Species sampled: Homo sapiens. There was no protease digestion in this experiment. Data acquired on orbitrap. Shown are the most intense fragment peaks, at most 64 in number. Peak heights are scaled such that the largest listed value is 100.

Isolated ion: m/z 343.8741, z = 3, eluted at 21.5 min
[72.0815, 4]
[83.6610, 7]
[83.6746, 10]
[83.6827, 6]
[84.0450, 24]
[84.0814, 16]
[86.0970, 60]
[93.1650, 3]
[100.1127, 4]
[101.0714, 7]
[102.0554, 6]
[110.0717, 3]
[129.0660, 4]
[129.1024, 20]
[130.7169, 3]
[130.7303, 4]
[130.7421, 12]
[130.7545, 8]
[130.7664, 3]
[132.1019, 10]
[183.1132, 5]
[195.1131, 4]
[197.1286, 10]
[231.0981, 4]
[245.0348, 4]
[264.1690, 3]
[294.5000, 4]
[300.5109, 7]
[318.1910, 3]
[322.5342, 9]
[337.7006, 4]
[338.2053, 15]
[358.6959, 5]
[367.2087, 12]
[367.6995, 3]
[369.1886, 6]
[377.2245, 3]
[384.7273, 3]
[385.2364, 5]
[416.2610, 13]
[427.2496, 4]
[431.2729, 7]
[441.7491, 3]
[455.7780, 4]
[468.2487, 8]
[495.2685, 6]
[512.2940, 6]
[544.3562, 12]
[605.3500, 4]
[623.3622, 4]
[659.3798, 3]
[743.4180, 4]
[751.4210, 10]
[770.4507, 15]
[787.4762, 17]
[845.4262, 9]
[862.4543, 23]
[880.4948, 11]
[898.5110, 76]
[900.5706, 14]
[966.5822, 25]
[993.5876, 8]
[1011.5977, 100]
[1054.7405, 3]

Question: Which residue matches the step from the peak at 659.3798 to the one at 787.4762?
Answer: For a gap of 128.0964, the match is lysine (K), with residue mass 128.0950.

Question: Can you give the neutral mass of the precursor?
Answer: (m/z − 1.00728) × 3 = 1028.600 Da.

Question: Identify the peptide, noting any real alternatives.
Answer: EIKDKRQL [90%]; else EIKRKNEL [5%]
The evidence is split between these peptides.

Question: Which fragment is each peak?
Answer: immonium E-H2O (84.0450) | immonium K-NH3 (84.0814) | immonium L/I (86.0970) | immonium Q (101.0714) | a1 (102.0554) | y1 (132.1019) | y4-NH3 2+ (264.1690) | y6-H2O 2+ (385.2364) | y3 (416.2610) | b4-H2O (468.2487) | y4 (544.3562) | y5 (659.3798) | b6 (770.4507) | y6 (787.4762) | b7-H2O (880.4948) | b7 (898.5110)

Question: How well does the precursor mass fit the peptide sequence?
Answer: The computed m/z is 343.8732; the error is therefore +2.5 ppm.

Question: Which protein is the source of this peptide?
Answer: CCR4-NOT transcription complex subunit 3 (CNOT3, O75175), residues 70 to 77.